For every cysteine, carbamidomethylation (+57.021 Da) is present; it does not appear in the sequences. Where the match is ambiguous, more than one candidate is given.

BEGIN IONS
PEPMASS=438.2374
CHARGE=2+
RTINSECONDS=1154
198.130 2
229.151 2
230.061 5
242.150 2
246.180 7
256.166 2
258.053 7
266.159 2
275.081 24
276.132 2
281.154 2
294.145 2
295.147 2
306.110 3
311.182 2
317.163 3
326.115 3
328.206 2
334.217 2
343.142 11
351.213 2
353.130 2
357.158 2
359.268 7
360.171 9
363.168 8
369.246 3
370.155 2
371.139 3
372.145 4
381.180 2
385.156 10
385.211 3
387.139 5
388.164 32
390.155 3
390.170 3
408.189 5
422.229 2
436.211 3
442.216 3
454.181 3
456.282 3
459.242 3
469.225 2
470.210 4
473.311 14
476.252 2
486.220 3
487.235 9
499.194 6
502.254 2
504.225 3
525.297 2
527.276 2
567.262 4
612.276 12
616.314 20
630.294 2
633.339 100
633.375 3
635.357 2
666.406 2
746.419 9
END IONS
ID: EICNIVK
Estimated probability: 0.99
PTMs: only the fixed ones; Monoisotopic mass: 874.4582 Da; Precursor error: +2.3 ppm; Intensity explained: 63%; Bonds covered: 5 of 6; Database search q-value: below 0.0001; From protein: Probable transaldolase (tal, Q57B82); Protein positions: 45-51; Species: Brucella abortus; Measured neutral mass: 874.460 Da
Identified fragments:
- 229.151: y2-NH3
- 246.180: y2
- 275.081: int CN
- 359.268: y3
- 385.156: b3-H2O
- 388.164: int ICN
- 456.282: y4-NH3
- 473.311: y4
- 487.235: int CNIV
- 499.194: b4-H2O
- 612.276: b5-H2O
- 616.314: y5-NH3
- 630.294: b5
- 633.339: y5
- 746.419: y6

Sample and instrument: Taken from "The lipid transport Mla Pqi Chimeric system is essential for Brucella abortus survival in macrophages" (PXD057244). Source species: Brucella abortus. The study characterises Mpc, a lipid transport complex with homology to the Mla and Pqi systems, in Brucella abortus, looking at its roles in envelope stress tolerance, macrophage survival and outer membrane vesicle lipid composition. This proteomics dataset is a Strep-tag pull-down of MpcA from a strain carrying chromosomal MpcA-StrepTag, used to identify its interaction partners. Recorded for this sample: material: cell lysate; extract: Strep-tag affinity pull-down of MpcA (MagStrep XT beads). Protease: trypsin. Recorded on timsTOF Pro.